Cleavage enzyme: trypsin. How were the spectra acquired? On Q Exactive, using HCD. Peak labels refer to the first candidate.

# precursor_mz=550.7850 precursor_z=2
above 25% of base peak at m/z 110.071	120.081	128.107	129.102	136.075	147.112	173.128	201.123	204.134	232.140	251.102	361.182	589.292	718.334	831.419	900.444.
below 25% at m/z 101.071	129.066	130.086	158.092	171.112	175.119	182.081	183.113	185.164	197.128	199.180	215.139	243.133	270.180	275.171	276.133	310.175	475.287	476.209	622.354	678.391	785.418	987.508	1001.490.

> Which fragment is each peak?
101.07 internal-AG-28, 120.08 immonium F, 129.07 internal-AG, 129.10 y_1-18, 130.09 y_1-17, 136.08 immonium Y, 147.11 y_1, 173.13 a_2, 183.11 b_2-18, 201.12 b_2, 204.13 y_2, 275.17 y_3, 475.29 y_5, 622.35 y_6, 785.42 y_7, 900.44 y_8, 1001.49 y_9

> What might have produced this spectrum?
VTDYFSLAGK
Match probability: 99%

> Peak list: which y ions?
y1, y2, y3, y5, y6, y7, y8 and y9.

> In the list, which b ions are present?
b2.

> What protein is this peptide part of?
Bm2355 (Bma-sup-46, A0A0K0J5K4), residues 266 to 275.